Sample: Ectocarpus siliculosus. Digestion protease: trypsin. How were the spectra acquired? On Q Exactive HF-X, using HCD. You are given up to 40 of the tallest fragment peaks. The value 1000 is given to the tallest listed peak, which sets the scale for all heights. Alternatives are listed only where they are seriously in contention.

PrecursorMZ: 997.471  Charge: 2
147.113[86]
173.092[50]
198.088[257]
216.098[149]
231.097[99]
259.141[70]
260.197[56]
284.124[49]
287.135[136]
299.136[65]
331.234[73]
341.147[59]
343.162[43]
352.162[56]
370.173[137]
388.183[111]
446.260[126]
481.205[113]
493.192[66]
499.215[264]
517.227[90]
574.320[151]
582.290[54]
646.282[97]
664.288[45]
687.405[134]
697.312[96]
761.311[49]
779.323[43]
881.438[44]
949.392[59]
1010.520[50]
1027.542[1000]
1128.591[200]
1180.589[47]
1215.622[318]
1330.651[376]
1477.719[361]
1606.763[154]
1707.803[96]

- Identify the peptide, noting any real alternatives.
  GSAATEFDSTPNELQDALK (confidence 0.99)

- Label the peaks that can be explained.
  - y1, 147.113
- internal-AT, 173.092
- b3-H2O, 198.088
- b3, 216.098
- internal-TE, 231.097
- a4, 259.141
- y2, 260.197
- b4, 287.135
- y3, 331.234
- internal-PNE, 341.147
- b5-H2O, 370.173
- b5, 388.183
- y4, 446.260
- internal-TEFD, 493.192
- b6-H2O, 499.215
- b6, 517.227
- y5, 574.320
- internal-PNELQ, 582.290
- b7-H2O, 646.282
- b7, 664.288
- y6, 687.405
- internal-PNELQD, 697.312
- b8-H2O, 761.311
- b8, 779.323
- b10-H2O, 949.392
- y9-NH3, 1010.520
- y9, 1027.542
- y10, 1128.591
- y11, 1215.622
- y12, 1330.651
- y13, 1477.719
- y14, 1606.763
- y15, 1707.803

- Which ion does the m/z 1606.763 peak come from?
  m/z 1606.763, ion y14, the last 14 residues (EFDSTPNELQDALK), charge 1+.

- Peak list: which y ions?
  y1, y2, y3, y4, y5, y6, y9, y10, y11, y12, y13, y14 and y15.

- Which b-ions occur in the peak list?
  b3, b4, b5, b6, b7 and b8.

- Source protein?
  Uncharacterized protein (Esi_0016_0019, D7FLH0), residues 330 to 348.